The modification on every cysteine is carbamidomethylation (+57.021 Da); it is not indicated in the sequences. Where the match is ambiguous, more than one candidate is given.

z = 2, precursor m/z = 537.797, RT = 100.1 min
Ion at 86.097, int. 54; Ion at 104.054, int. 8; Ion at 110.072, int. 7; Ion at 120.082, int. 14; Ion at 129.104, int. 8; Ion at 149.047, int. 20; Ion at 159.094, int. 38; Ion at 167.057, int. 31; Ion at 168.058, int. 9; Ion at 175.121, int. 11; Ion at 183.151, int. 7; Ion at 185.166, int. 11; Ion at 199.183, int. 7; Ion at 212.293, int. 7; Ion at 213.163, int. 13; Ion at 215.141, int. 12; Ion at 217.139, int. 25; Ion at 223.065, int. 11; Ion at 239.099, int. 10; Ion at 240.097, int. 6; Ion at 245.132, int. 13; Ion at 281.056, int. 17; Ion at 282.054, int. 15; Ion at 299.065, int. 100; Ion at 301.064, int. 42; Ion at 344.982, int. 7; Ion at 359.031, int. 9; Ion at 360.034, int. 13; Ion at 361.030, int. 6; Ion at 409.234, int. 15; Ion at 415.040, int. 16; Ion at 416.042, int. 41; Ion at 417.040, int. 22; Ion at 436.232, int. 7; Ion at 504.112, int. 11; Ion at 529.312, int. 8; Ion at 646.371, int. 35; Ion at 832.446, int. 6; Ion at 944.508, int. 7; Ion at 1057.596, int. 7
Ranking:
1) ELWPLFGGR | fair
Observed mass: 1073.579 Da
Interpreted peaks:
immonium L/I 86.10
immonium W 159.09
y6 646.37
immonium F 120.08
a2 215.14
y1 175.12
y4 436.23
y7 832.45

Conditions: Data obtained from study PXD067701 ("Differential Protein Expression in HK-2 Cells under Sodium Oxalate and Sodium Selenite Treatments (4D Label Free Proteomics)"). The sample is from Homo sapiens. Experimental condition: strain: HK-2; material: cells. enzyme=trypsin. Tandem mass spectra were obtained on Q Exactive by means of HCD fragmentation.